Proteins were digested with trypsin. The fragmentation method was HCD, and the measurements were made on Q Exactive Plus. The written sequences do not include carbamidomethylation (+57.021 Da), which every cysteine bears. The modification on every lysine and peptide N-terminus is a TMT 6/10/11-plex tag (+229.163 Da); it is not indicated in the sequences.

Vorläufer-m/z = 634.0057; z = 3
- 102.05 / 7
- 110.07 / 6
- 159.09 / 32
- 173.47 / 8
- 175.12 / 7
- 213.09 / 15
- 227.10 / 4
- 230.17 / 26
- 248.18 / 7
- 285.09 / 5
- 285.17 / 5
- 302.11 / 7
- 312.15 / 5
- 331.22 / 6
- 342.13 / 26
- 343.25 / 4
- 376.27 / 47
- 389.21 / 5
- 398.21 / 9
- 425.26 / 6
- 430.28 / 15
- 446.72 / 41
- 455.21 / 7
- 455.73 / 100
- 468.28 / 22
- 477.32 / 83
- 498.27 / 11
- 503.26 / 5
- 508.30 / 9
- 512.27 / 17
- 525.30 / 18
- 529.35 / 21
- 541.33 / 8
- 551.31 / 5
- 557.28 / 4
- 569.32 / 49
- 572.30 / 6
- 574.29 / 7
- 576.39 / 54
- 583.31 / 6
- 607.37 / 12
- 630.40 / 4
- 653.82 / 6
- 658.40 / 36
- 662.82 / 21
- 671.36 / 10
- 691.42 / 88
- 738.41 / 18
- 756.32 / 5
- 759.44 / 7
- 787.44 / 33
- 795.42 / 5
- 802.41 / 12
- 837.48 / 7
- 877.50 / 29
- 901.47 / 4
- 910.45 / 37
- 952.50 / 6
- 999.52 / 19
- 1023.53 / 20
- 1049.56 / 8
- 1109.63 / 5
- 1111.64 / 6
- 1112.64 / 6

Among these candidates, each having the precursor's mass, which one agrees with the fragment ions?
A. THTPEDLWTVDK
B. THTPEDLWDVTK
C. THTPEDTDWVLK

B fits best. b and y ions matched: 13 for A, 16 for B and 9 for C.

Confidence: 0.90
Interpreted peaks:
- 102.05: immonium E
- 110.07: immonium H
- 159.09: immonium W
- 227.10: int PE
- 230.17: cleaved tag
- 285.17: b3^2
- 302.11: int WD
- 331.22: b1
- 342.13: int PED
- 376.27: y1
- 389.21: b5-H2O^2
- 398.21: b5^2
- 446.72: b6-H2O^2
- 455.21: int PEDL
- 455.73: b6^2
- 468.28: b2
- 477.32: y2
- 503.26: b7-H2O^2
- 512.27: b7^2
- 541.33: a3
- 551.31: b3-H2O
- 569.32: b3
- 576.39: y3
- 653.82: b9-H2O^2
- 662.82: b9^2
- 691.42: y4
- 756.32: int PEDLWD
- 795.42: b5
- 877.50: y5
- 910.45: b6
- 1023.53: b7
Likely also present: SIVEEPDVMVM(ox)HLR (3+, m/z 634.00): y1 175.12, y3 425.26, b2 430.28, b3 529.35, y4 572.30, b4 658.40, y5 671.36, b5 787.44, y6 802.41, y7 901.47, b7 999.52